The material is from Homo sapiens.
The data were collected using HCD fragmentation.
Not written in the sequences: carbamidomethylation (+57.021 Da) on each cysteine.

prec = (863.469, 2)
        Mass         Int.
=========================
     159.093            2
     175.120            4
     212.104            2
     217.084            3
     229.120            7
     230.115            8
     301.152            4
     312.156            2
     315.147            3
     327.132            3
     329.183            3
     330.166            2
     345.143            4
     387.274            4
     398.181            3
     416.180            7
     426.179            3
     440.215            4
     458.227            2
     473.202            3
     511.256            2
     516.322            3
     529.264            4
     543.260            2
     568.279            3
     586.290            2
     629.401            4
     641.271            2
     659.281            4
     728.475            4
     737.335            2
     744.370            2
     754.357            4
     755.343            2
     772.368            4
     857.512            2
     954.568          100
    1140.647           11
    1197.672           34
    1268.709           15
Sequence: IDTQAGWPEVLELVR (almost certain)
Mods: none; Formula: C78H124N20O24; Theoretical neutral mass: 1724.9097 Da; Matched intensity: 92%; Bond coverage: 12 of 14; From protein: Myosin light chain kinase 3 (MYLK3, Q32MK0); Organism: Homo sapiens; Measured neutral mass: 1724.923 Da; Residues the ladder does not order: I1-D2, L13-V14
Peaks accounted for: 175.120 is y1 | 387.274 is y3 | 516.322 is y4 | 629.401 is y5 | 728.475 is y6 | 857.512 is y7 | 954.568 is y8 | 1140.647 is y9 | 1197.672 is y10 | 1268.709 is y11 | 229.120 is b2 | 330.166 is b3 | 458.227 is b4 | 529.264 is b5 | 586.290 is b6 | 772.368 is b7 | 312.156 is b3-H2O | 440.215 is b4-H2O | 511.256 is b5-H2O | 568.279 is b6-H2O | 754.357 is b7-H2O | 755.343 is b7-NH3 | 744.370 is a7 | 212.104 is internal-TQ-H2O | 217.084 is internal-DT | 230.115 is internal-TQ | 301.152 is internal-TQA | 315.147 is internal-AGW | 327.132 is internal-DTQ-H2O | 345.143 is internal-DTQ | 416.180 is internal-DTQA | 159.093 is imm(W)